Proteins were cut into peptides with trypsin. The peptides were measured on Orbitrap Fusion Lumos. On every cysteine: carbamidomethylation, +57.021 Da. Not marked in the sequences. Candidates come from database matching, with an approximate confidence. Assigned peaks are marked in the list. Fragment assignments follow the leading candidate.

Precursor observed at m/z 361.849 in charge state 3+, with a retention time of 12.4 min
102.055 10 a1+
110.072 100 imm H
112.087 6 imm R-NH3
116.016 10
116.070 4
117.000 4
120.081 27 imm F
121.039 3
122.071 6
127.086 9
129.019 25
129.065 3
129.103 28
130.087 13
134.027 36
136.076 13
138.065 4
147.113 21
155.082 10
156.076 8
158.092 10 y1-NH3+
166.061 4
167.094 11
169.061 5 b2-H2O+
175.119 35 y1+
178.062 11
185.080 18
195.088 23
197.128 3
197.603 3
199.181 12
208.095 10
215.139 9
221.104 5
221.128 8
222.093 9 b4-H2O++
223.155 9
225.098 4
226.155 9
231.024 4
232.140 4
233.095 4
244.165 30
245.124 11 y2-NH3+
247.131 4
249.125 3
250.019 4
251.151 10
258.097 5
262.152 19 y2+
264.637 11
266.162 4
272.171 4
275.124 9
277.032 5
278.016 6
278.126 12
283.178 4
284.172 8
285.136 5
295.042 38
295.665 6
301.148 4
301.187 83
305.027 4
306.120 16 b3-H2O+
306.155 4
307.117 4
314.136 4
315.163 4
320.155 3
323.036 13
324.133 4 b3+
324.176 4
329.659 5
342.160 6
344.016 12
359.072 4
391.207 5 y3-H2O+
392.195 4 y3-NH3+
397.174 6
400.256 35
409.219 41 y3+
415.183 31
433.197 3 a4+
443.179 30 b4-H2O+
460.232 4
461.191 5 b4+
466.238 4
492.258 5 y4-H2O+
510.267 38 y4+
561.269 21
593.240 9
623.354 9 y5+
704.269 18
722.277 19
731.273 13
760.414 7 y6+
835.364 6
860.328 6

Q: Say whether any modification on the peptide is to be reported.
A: Modifications to report: none.

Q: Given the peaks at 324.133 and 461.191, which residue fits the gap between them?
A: The gap equals 137.058 and corresponds to histidine (H), which has a residue mass of 137.059.

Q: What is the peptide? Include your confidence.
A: EGHHITFSR
Posterior probability: 99%

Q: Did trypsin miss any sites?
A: No.

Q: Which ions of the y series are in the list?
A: y1, y2, y3, y4, y5 and y6.

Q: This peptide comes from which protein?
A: Beta-defensin 112 (DEFB112, Q30KQ8), residues 42 to 50.